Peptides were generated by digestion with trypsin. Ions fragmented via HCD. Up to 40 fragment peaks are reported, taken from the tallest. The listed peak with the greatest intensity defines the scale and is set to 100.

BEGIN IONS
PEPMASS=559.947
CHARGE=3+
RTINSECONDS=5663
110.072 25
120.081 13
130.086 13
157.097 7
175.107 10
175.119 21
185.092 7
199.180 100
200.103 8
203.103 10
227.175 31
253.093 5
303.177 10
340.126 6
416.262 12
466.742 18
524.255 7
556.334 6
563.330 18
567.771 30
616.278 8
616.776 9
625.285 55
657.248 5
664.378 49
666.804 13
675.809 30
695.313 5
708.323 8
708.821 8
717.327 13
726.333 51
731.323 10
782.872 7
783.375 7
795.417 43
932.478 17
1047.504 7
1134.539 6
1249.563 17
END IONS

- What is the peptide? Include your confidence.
  LLTTN[Deamidated]SDHMTFLQR
Estimated confidence: 99%
Close rivals: none

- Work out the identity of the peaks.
  immonium H at 110.072; immonium F at 120.081; int TT-CO at 175.107; y1 at 175.119; int TT-H2O at 185.092; a2 at 199.180; int TT at 203.103; b2 at 227.175; int DH at 253.093; y2 at 303.177; int SDH at 340.126; y3 at 416.262; y7(2+) at 466.742; y8(2+) at 524.255; y4 at 563.330; y9(2+) at 567.771; y10-H2O(2+) at 616.278; y10-NH3(2+) at 616.776; y10(2+) at 625.285; y5 at 664.378; y11-H2O(2+) at 666.804; y11(2+) at 675.809; y12-H2O(2+) at 717.327; y12(2+) at 726.333; y13(2+) at 782.872; y13(2+)+i at 783.375; y6 at 795.417; y7 at 932.478; y8 at 1047.504; y9 at 1134.539; y10 at 1249.563

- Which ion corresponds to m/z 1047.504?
  mz=1047.504; ion=y8; description=the last 8 residues (DHMTFLQR), charge 1+